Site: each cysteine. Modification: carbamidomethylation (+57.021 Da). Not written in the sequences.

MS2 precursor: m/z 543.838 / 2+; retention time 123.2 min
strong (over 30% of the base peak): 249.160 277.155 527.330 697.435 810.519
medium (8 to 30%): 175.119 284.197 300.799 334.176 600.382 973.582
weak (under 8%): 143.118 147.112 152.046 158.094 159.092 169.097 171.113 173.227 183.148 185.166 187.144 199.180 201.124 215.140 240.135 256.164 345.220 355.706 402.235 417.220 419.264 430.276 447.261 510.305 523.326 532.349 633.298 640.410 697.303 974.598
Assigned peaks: 143.118 internal LG-CO | 158.094 y1-NH3+ | 169.097 internal PA | 171.113 internal LG | 175.119 y1+ | 240.135 internal PAA | 249.160 a2+ | 256.164 internal AAL | 277.155 b2+ | 284.197 internal LGL | 334.176 internal YLG | 419.264 a4+ | 430.276 y4+ | 447.261 b4+ | 510.305 y5-NH3+ | 527.330 y5+ | 640.410 y6+ | 697.435 y7+ | 810.519 y8+ | 973.582 y9+
Candidate: LYLGLPAALR (confidence 95%); or IYLGLPAALR (confidence 5%)
Mass alone cannot separate the I and L versions.
PTMs: none | Calculated mass: 1085.6597 Da | Share of listed intensity explained: 81% | Cleavages seen: 7 of 9 | Observed mass: 1085.661 Da

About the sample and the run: The material is from Rattus norvegicus. Proteins were cut into peptides with trypsin. MS2 spectra: HCD, acquired on Q Exactive.